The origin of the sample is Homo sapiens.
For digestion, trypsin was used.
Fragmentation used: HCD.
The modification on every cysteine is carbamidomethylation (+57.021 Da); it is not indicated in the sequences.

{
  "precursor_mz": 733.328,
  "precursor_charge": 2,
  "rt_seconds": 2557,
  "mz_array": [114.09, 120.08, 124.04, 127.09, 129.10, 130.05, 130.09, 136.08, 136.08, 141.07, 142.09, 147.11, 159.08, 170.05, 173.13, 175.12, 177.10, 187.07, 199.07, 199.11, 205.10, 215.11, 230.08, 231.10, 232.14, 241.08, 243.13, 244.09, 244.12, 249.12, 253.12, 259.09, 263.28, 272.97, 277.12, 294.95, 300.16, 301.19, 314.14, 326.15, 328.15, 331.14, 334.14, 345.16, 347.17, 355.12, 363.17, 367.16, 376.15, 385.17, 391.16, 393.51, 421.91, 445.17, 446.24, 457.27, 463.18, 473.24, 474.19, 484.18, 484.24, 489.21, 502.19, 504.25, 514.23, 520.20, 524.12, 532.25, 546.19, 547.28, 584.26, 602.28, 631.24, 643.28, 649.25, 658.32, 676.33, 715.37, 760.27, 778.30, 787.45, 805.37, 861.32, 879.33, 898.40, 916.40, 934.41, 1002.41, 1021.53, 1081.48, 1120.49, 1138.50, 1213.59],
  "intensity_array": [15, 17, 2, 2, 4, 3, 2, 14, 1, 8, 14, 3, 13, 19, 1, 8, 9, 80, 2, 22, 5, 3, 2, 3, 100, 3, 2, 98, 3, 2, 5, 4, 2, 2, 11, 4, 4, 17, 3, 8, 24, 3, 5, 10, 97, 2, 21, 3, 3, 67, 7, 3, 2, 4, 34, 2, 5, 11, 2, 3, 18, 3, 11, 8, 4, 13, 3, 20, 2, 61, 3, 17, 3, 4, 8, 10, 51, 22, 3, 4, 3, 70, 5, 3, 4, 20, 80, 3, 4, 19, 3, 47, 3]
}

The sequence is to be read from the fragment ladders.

Precursor record: m/z 733.328 | charge 2+ | neutral mass 1464.641 Da.

In the y series, reading runs from the C-terminus and begins at water plus a proton (19.018):
y1 175.12: +156.10 = R
y2 232.14: +57.02 = G
y3 347.17: +115.03 = D
y4 446.24: +99.07 = V
y5 547.28: +101.04 = T
y6 676.33: +129.05 = E
y7 805.37: +129.04 = E
y8 934.41: +129.04 = E
y9 1081.48: +147.07 = F
y10 1138.50: +57.02 = G
Step from the final y ion to the whole peptide (MH+): 327.15 = residues not identified by this step

b ions: N-terminus first, starting mass one proton (1.007):
b1 142.09: +141.08 = V with the terminal +42.01
b2 199.11: +57.02 = G
b3 328.15: +129.04 = E
b4 385.17: +57.02 = G
b5 532.25: +147.08 = F

The peptide comes out as [Acetyl]-VGEGFEEETVDGR, calculated mass 1464.637 Da.

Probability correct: 99%
Fragment assignments: 232.14 y2, 244.09 int. GEG, 347.17 y3, 934.41 y8, 187.07 int. GE, 805.37 y7, 385.17 b4, 547.28 y5, 676.33 y6, 1138.50 y10, 446.24 y4, 328.15 b3, 199.11 b2, 916.40 y8-H2O, 532.25 b5, 1081.48 y9, 120.08 Imm-F, 114.09 a1, 142.09 b1, 159.08 int. GE-CO, 277.12 int. FE, 658.32 y6-H2O, 177.10 int. GF-CO, 504.25 a5, 175.12 y1, 205.10 int. GF, 463.18 int. EGFE, 334.14 int. EGF, 300.16 a3, 514.23 b5-H2O, 259.09 int. EE, 215.11 y2-NH3, 241.08 int. EE-H2O, 1002.41 b9-H2O, 231.10 int. ET, 1120.49 y10-H2O, 367.16 b4-H2O, 249.12 int. FE-CO